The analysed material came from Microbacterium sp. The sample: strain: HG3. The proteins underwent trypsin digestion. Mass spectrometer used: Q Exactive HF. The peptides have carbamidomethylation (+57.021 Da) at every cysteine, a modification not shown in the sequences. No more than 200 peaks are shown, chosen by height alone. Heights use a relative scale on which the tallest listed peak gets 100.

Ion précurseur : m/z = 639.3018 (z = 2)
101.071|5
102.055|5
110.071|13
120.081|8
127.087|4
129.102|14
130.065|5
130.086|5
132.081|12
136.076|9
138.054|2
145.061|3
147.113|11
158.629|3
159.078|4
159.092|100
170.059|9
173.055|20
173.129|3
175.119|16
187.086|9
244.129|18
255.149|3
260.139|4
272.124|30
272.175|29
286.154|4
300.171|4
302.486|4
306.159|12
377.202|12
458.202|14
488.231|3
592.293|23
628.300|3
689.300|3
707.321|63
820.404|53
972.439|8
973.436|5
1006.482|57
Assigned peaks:
- 147.11: y1
- 377.20: y3
- 592.29: y5
- 707.32: y6
- 820.40: y7
- 1006.48: y8
- 173.06: b2
- 272.12: b3
- 458.20: b4
- 129.10: y1-H2O
- 130.09: y1-NH3
- 488.23: y4-NH3
- 145.06: a2
- 244.13: a3
- 272.18: int(WI-CO)
- 286.15: int(VW)
- 300.17: int(WI)
- 101.07: immonium Q
- 102.06: immonium E
- 159.09: immonium W
What it could be:
  DGVWIDSQTEK [0.99]
Mods: none | Molecular formula: C55H84N14O21 | Cleavages seen: 7 of 10 | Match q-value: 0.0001 | Measured neutral mass: 1276.589 Da | Order not fixed by the main ion series: D1-G2, S7-Q8, T9-E10